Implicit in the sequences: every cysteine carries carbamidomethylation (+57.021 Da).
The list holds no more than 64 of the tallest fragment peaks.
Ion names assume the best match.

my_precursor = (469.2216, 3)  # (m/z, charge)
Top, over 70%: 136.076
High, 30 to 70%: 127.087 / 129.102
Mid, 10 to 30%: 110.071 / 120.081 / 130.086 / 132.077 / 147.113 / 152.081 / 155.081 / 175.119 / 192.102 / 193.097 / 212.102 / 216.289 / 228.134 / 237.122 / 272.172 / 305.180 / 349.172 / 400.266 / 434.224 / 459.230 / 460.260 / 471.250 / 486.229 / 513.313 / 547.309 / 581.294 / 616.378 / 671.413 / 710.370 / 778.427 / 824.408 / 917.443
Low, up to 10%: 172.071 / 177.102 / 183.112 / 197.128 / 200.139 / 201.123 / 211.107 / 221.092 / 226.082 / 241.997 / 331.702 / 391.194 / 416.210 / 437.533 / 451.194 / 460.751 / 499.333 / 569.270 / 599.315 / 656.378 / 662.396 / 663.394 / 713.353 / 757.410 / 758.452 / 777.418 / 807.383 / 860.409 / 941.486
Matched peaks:
y1 +K	147.113
y3 +SD	349.172
y4 +H	486.229
y5 +L	599.315
y6 +N	713.353
y7 +F	860.409
y8 +G	917.443
y8²⁺	459.230
y10²⁺ +GY	569.270
b2 +GP	155.081
y1-H2O	129.102
y1-NH3	130.086
y5-H2O	581.294
a2	127.087
immonium H	110.071
immonium F	120.081
immonium Y	136.076
Rank 1: GPNGYGFNLHSDK
ID confidence: 99%
Modified residues: none | Formula: C62H88N18O20 | Calculated monoisotopic mass: 1404.6422 Da | Explained intensity: 42% | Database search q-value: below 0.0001 | From protein: Na(+)/H(+) exchange regulatory cofactor NHE-RF1 (Nherf1, P70441) | Residues: 155-167 | Species: Mus musculus | Order taken from the database: G1-P2, G4-Y5, S11-D12
Likely co-fragmented peptide: NQGYYDYVKPR/3 at m/z 468.23, with y1 175.119, y2 272.172, y3 400.266, y4 499.333, y5 662.396, y6 777.418

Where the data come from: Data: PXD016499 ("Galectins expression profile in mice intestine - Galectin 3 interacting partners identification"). The sample comes from Mus musculus. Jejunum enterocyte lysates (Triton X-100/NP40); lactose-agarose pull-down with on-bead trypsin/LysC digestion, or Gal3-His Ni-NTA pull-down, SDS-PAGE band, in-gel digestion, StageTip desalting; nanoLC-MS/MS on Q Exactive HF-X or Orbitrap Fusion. Experimental condition: strain: C57BL/6; material: jejunum enterocytes. Proteolytic enzyme: trypsin. Peptide fragmentation: HCD.